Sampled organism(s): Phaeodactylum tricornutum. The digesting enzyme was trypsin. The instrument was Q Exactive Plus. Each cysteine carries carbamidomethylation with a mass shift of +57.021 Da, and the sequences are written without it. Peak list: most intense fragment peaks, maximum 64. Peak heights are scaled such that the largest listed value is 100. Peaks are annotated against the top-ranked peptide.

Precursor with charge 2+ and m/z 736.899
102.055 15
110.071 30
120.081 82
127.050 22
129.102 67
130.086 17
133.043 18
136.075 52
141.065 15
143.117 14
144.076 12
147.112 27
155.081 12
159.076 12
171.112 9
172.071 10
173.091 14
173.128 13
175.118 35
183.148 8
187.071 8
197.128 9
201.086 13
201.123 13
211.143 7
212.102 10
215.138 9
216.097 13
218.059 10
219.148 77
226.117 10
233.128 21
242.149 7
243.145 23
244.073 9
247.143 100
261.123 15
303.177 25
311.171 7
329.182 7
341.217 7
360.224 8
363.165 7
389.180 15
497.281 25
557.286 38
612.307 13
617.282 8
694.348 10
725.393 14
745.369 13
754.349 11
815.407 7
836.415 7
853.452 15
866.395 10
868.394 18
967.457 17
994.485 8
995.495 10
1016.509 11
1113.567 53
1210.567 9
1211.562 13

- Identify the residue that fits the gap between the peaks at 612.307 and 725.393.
  Delta = 113.086; match: leucine or isoleucine (L/I) (residue mass 113.084).

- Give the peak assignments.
  immonium H (110.07), immonium F (120.08), y_1-H2O+ (129.10), y_1-NH3+ (130.09), immonium Y (136.08), y_1+ (147.11), IP-CO internal (183.15), IP internal (211.14), a_2+ (219.15), PY-CO internal (233.13), QI internal (242.15), b_2+ (247.14), PY internal (261.12), b_3+ (360.22), PYQ internal (389.18), y_4+ (497.28), b_9++ (557.29), y_5+ (612.31), y_6+ (725.39), PYQIDH internal (754.35), y_7-NH3+ (836.42), y_7+ (853.45), y_8+ (1016.51), b_9+ (1113.57)

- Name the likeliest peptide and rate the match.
  VFIPYQIDHNVK
Match confidence: very high
Also possible: none

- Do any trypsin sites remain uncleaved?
  None were missed.